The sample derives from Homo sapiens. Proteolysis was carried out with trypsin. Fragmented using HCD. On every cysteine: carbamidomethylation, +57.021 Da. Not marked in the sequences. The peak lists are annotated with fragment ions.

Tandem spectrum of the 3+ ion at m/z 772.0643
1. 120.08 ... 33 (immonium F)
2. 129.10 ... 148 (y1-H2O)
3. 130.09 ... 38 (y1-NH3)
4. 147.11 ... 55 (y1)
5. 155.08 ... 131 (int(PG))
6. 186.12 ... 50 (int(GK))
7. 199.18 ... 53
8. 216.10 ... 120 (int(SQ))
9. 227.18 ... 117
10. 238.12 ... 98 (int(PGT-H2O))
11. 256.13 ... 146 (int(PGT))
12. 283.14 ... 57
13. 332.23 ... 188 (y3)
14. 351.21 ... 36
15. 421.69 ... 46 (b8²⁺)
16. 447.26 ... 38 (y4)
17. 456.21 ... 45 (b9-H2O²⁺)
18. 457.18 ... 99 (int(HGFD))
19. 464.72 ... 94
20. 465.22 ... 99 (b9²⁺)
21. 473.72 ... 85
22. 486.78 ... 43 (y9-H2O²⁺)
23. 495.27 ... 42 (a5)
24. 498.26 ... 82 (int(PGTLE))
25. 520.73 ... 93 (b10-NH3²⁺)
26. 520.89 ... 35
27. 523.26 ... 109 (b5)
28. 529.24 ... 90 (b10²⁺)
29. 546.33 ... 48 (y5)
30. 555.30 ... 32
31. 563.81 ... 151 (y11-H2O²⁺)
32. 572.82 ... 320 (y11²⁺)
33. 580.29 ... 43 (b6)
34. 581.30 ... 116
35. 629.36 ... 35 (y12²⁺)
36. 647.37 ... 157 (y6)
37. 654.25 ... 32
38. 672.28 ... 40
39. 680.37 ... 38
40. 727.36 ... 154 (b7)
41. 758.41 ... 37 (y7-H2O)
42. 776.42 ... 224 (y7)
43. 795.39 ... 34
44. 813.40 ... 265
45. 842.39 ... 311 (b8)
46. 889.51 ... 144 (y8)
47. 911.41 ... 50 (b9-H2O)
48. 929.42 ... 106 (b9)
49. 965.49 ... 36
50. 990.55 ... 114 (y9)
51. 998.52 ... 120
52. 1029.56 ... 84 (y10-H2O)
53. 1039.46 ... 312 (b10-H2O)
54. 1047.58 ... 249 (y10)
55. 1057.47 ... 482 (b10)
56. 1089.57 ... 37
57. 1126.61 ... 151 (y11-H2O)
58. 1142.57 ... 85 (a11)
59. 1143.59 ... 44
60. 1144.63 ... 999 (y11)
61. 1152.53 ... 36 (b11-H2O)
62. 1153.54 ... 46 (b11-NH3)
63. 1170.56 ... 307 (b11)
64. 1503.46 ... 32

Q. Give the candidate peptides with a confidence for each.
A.
* SGLQHGFDSQLPGTLETVN[+0.9840]GKK	99%